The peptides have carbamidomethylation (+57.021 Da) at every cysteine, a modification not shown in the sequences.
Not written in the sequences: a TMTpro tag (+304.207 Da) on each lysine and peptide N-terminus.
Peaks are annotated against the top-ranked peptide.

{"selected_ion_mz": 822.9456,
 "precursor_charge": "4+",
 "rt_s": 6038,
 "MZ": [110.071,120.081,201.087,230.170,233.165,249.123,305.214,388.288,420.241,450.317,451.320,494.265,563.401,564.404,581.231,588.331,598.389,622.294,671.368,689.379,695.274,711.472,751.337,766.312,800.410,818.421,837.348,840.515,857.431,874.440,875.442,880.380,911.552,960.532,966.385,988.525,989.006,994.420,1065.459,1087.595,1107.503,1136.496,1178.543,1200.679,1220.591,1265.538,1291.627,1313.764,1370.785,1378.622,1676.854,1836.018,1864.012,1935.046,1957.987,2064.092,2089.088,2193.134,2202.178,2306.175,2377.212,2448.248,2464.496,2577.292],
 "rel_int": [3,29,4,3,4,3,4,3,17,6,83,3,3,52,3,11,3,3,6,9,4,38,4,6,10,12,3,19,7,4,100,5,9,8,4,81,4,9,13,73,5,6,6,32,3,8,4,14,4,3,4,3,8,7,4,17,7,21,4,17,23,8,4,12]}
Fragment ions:
imm H: 110.071
imm F: 120.081
internal AE: 201.087
tag ion: 305.214
b1: 420.241
y1: 451.320
y2: 564.404
b3: 588.331
b4-H2O: 671.368
b4: 689.379
y3: 711.472
b5-H2O: 800.410
b5: 818.421
y4: 840.515
b6-H2O: 857.431
b6: 875.442
y5: 911.552
a7: 960.532
b7: 988.525
b8: 1087.595
b9: 1200.679
b10: 1313.764
b11: 1370.785
y13: 1676.854
a16: 1836.018
b16: 1864.012
b17: 1935.046
y16-H2O: 1957.987
b18: 2064.092
y17: 2089.088
b19: 2193.134
y18: 2202.178
Assignment: DPATEGIVLIGEIGGHAEENAAEFLK
Confidence: 0.99
Modifications: only the fixed ones | Chemical formula: C134[13C]14H236N32[15N]4O47 | Explained intensity: 79% | Measured neutral mass: 3287.753 Da

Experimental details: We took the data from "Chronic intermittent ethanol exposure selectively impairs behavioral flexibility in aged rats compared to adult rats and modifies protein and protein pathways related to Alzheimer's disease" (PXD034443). Sample origin: Rattus norvegicus. The sample: material: hippocampus; time: aged (70 weeks old at start); tmt mix: ethanol gavage and water gavage rats; fraction: 18. Proteolytic enzyme: trypsin. The measurements were made on Q Exactive HF.